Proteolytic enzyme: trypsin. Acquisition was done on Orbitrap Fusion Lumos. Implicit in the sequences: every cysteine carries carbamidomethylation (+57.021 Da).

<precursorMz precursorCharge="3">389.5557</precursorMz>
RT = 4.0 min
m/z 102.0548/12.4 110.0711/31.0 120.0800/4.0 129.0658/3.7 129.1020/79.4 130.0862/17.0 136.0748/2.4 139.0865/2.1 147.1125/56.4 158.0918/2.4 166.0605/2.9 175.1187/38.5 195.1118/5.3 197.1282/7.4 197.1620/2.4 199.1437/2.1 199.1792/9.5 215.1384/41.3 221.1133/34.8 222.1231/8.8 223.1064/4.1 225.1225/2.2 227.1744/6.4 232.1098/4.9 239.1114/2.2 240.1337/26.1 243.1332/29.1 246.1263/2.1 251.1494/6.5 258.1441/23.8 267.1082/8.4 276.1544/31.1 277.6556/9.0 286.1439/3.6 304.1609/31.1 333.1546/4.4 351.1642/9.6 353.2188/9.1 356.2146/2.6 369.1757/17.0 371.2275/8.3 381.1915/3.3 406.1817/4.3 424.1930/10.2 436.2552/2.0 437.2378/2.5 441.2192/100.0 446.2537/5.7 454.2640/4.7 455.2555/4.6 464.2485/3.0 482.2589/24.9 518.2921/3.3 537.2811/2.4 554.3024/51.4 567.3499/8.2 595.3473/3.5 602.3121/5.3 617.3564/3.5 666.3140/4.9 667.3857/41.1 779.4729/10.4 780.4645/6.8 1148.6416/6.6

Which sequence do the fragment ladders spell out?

The neutral mass is 1165.645 Da for the 3+ precursor at m/z 389.5557.

Reading from the C-terminal end, the y series starts at water plus a proton (19.018):
y1 175.1187: +156.1009 = R
y2 304.1609: +129.0422 = E
y3 441.2192: +137.0583 = H
y4 554.3024: +113.0832 = L/I
y5 667.3857: +113.0833 = L/I
y6 780.4645: +113.0788 = L/I
Last y -> MH+ (whole peptide): 386.19 = a stretch of undetermined residues

Partial sequence: <gap 386.19>LLLHER. L stands for leucine or isoleucine, which have the same mass.

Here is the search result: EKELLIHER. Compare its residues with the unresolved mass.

- EKE: calculated 386.180, observed 386.19
Calculated mass 1165.646 Da; observed 1165.645 Da.

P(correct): 0.99
Explained peaks: a1 = 102.0548, H immonium = 110.0711, y1-NH3 = 158.0918, y1 = 175.1187, int(LL-CO) = 199.1792, int(EL-CO) = 215.1384, y3^2+ = 221.1133, int(EL-H2O) = 225.1225, int(LL) = 227.1744, int(HE-CO) = 239.1114, b2-H2O = 240.1337, int(EL) = 243.1332, int(IH) = 251.1494, b2 = 258.1441, int(HE) = 267.1082, y4^2+ = 277.6556, y2 = 304.1609, int(KEL-H2O) = 353.2188, int(ELL) = 356.2146, b3-H2O = 369.1757, int(KEL) = 371.2275, y3-NH3 = 424.1930, y3 = 441.2192, y7-H2O^2+ = 446.2537, y7^2+ = 455.2555, b4-H2O = 482.2589, y4-NH3 = 537.2811, y4 = 554.3024, b5-H2O = 595.3473, y5 = 667.3857, y6 = 780.4645